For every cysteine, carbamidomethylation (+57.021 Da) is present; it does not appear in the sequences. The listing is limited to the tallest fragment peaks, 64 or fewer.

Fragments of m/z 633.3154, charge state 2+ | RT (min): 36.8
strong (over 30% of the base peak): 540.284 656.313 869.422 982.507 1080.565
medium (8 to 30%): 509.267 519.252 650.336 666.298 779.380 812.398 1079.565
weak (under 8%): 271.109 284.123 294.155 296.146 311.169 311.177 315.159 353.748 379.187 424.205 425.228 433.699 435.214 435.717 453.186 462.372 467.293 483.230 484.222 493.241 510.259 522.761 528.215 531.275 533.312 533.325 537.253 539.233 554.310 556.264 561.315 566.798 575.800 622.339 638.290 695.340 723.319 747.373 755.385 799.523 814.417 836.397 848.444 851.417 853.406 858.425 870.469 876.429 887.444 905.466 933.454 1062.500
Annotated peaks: 284.123 (b3), 294.155 (int GVH), 435.214 (y8^2+), 453.186 (int HWE), 493.241 (b6-H2O), 519.252 (y4), 531.275 (y10-H2O^2+), 540.284 (y10^2+), 561.315 (int PIGGVH), 566.798 (y11-H2O^2+), 575.800 (y11^2+), 656.313 (y5), 747.373 (b8), 755.385 (y6), 812.398 (y7), 851.417 (y8-H2O), 869.422 (y8), 933.454 (b9), 982.507 (y9), 1062.500 (b10), 1079.565 (y10)
Match: DAPIGGVHWEGK - 99%
Chemical formula: C57H84N16O17
Calculated monoisotopic mass: 1264.6200 Da
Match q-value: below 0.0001
Observed mass: 1264.616 Da

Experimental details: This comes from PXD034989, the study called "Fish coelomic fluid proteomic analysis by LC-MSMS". The protease here was trypsin. For these measurements the instrument was timsTOF Pro.